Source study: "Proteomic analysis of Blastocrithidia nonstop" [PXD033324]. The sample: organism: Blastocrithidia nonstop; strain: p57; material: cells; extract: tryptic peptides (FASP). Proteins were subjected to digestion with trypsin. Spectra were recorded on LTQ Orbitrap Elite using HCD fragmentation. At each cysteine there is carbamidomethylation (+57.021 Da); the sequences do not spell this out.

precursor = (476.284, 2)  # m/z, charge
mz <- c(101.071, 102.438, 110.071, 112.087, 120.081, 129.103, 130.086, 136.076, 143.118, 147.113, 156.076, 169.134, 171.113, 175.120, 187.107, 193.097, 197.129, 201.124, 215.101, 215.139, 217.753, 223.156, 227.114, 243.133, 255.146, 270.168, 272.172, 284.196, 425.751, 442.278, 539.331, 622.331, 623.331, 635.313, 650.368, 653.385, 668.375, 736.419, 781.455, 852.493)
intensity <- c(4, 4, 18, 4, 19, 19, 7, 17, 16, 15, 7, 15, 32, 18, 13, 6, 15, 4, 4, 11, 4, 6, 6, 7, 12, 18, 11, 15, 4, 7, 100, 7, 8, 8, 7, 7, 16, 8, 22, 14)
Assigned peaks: y1 +R (175.120); y2 +P (272.172); y4 +GI (442.278); y5 +P (539.331); y5++ (270.168); y6 +E (668.375); y7 +L (781.455); y8 +A (852.493); b2 +VA (171.113); b3 +L (284.196); y2-NH3 (255.146); y6-H2O (650.368); a2 (143.118); internal LE-CO (215.139); internal LE (243.133); imm(R-NH3) (112.087)
Interpretation: VALEPGIPR, probability 99%
Modifications: none | Formula: C43H74N12O12 | Theoretical neutral mass: 950.5549 Da | Intensity explained: 58%